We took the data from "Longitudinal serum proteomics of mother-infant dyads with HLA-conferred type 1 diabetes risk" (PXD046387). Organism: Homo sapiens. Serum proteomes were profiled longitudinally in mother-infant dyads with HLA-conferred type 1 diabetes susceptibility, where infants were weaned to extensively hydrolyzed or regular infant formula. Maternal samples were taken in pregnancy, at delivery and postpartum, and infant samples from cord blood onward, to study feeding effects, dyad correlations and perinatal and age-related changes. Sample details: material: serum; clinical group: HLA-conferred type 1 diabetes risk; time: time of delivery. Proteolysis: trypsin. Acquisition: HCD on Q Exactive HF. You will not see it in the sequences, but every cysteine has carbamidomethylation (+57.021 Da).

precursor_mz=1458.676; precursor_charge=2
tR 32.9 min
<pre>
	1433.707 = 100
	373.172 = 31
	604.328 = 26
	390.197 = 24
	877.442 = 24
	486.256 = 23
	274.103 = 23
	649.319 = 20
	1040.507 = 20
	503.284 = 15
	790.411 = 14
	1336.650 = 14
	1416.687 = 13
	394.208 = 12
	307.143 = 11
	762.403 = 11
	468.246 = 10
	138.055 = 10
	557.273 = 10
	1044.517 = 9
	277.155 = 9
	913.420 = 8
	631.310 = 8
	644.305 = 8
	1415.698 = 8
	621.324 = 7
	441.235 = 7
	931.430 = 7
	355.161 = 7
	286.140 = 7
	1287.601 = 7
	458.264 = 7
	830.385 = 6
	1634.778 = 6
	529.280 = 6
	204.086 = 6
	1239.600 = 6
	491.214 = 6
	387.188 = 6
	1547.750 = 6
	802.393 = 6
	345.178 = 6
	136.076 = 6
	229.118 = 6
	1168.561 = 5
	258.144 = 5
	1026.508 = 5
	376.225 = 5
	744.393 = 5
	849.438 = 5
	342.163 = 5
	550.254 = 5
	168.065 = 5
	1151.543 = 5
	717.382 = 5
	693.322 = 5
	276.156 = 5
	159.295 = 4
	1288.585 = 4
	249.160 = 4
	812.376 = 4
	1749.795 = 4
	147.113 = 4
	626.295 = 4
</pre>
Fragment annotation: 147.113 [y1 +K] | 276.156 [y2 +E] | 390.197 [y3 +N] | 503.284 [y4 +I] | 604.328 [y5 +T] | 790.411 [y6 +W] | 877.442 [y7 +S] | 1040.507 [y8 +Y] | 1168.561 [y9 +Q] | 1239.600 [y10 +A] | 1336.650 [y11 +P] | 1433.707 [y12 +P] | 1547.750 [y13 +N] | 1634.778 [y14 +S] | 1749.795 [y15 +D] | 274.103 [b3 +SGE] | 373.172 [b4 +V] | 486.256 [b5 +L] | 649.319 [b6 +Y] | 762.403 [b7 +L] | 849.438 [b8 +S] | 258.144 [y2-H2O] | 1151.543 [y9-NH3] | 1415.698 [y12-H2O] | 1416.687 [y12-NH3] | 355.161 [b4-H2O] | 468.246 [b5-H2O] | 631.310 [b6-H2O] | 744.393 [b7-H2O] | 345.178 [a4] | 458.264 [a5] | 621.324 [a6] | 229.118 [internal EV] | 249.160 [internal LY-CO] | 277.155 [internal LY] | 286.140 [internal GEV] | 376.225 [internal VLY] | 394.208 [internal PPAQ] | 557.273 [internal PPAQY] | 644.305 [internal PPAQYS] | 136.076 [Imm-Y]
First choice: SGEVLYLSCSADSNPPAQYSWTINEK
Confidence: 0.99
Chemical formula: C127H190N32O45S
Calculated monoisotopic mass: 2915.3284 Da
Explained intensity: 79%
Bond coverage: 21 of 25
From protein: Pregnancy-specific beta-1-glycoprotein 1 (PSG1, P11464)
Position in protein: 346-371
Observed mass: 2915.337 Da
Residues whose order the peaks leave open: S1-E3, C9-A11